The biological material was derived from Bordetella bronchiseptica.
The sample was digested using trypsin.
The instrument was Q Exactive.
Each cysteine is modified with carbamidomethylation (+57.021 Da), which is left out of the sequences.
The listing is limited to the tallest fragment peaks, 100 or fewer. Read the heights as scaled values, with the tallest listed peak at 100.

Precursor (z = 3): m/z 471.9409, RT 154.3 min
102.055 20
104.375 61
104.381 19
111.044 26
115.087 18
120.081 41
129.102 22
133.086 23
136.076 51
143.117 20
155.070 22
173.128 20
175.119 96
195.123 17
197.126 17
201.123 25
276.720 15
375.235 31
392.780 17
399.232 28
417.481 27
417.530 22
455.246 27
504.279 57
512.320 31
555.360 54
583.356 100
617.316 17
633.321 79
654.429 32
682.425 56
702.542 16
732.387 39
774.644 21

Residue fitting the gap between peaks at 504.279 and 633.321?
The separation is 129.042, consistent with glutamate (E) at residue mass 129.043.

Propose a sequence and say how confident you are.
RLELAVVEESLR, 0.99

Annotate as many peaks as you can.
E immonium at 102.055, int. SL-CO at 173.128, y1 at 175.119, int. SL at 201.123, y3 at 375.235, b3 at 399.232, y4 at 504.279, b4 at 512.320, a5 at 555.360, b5 at 583.356, y5 at 633.321, a6 at 654.429, b6 at 682.425, y6 at 732.387